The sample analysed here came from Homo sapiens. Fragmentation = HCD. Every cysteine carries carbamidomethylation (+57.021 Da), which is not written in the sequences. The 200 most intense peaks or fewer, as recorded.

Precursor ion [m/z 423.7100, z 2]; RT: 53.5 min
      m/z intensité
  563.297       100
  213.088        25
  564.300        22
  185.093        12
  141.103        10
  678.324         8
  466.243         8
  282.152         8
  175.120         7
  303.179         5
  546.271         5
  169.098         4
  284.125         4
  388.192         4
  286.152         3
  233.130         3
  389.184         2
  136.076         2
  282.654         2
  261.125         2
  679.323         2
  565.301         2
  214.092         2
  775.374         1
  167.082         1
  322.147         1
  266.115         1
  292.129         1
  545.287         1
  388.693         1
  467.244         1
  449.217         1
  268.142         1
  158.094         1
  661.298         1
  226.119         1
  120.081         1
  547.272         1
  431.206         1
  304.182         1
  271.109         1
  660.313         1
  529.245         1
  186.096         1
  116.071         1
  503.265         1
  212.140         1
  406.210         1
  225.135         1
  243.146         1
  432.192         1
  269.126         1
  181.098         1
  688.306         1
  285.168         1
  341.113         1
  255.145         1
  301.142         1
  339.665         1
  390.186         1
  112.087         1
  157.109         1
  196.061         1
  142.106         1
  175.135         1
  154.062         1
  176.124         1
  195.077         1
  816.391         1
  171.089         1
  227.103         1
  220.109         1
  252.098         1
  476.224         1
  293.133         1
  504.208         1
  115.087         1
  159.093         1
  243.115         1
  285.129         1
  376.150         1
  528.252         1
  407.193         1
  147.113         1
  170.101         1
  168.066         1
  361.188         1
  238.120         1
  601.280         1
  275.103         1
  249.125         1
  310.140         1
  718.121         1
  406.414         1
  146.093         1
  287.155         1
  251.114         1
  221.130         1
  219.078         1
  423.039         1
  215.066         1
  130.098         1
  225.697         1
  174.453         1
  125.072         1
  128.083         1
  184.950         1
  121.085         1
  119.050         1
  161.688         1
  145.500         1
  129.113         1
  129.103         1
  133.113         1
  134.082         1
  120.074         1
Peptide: APDPYQR (prob. 99%)
PTMs: none; Formula: C37H55N11O12; Precursor error: +2.7 ppm; Cleavages seen: 6 of 6; Source protein: Neuropilin-1 (NRP1, O14786); Location: 60-66; Taxon: Homo sapiens; Order not fixed by the main ion series: none
Interpreted peaks: Imm-R-17 (112.087); Imm-R (129.113); Imm-Y (136.076); a2 (141.103); a2 iso1 (142.106); y1-18 (157.109); y1-17 (158.094); b2 (169.098); b2 iso1 (170.101); y1 (175.120); y1 iso1 (176.124); int. PD-28 (185.093); int. PD-28 iso1 (186.096); int. PD (213.088); int. PD iso1 (214.092); int. PY-28 (233.130); int. PY (261.125); b3-18 (266.115); y4^2 (282.152); y4^2 iso1 (282.654); b3 (284.125); b3 iso1 (285.129); y2-18 (285.168); y2-17 (286.152); y2-17 iso1 (287.155); int. YQ (292.129); int. YQ iso1 (293.133); y2 (303.179); y2 iso1 (304.182); int. PDP (310.140); y5^2 (339.665); int. DPY (376.150); y6^2 (388.192); y6^2 iso1 (388.693); int. PYQ (389.184); int. PYQ iso1 (390.186); y3-17 (449.217); y3 (466.243); y3 iso1 (467.244); int. DPYQ (504.208); y4-18 (545.287); y4-17 (546.271); y4-17 iso1 (547.272); y4 (563.297); y4 iso1 (564.300); y4 iso2 (565.301); y5-18 (660.313); y5-17 (661.298); y5 (678.324); y5 iso1 (679.323); y6 (775.374)